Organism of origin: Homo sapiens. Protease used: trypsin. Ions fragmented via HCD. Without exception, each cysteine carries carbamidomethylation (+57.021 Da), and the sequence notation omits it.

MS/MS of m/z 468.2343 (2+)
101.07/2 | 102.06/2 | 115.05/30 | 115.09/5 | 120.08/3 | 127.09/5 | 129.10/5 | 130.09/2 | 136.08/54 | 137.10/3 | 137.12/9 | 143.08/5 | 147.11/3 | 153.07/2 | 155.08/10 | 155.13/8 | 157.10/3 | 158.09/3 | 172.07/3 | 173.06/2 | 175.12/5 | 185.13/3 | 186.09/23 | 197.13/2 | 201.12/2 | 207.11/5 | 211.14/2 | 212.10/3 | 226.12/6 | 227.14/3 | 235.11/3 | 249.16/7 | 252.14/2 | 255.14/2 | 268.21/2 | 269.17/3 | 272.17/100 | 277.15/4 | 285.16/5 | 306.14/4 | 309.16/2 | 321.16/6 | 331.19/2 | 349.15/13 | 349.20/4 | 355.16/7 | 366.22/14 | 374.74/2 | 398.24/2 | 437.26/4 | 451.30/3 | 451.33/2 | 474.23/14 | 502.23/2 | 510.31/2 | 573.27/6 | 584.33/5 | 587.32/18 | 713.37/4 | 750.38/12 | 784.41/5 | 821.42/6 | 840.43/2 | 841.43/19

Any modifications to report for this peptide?
Yes, the following: carbamylation on the N-terminus.

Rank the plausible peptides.
1) [Carbamyl]-AAYLSDPR: 99%

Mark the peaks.
272.17 → y2
136.08 → Y immonium
115.05 → b1
186.09 → b2
587.32 → y5
474.23 → y4
349.15 → b3
750.38 → y6
249.16 → YL-28 internal
821.42 → y7
321.16 → a3
285.16 → y5-18^2
175.12 → y1
207.11 → AY-28 internal
277.15 → YL internal
158.09 → a2
235.11 → AY internal
255.14 → y2-17
201.12 → LS internal

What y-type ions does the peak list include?
y1, y2, y4, y5, y6 and y7.

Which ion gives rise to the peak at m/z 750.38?
Ion: y6. m/z: 750.38. Corresponds to the last 6 residues (YLSDPR), charge 1+.

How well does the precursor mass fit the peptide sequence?
From the calculated m/z, 468.2327, an error of +3.4 ppm follows.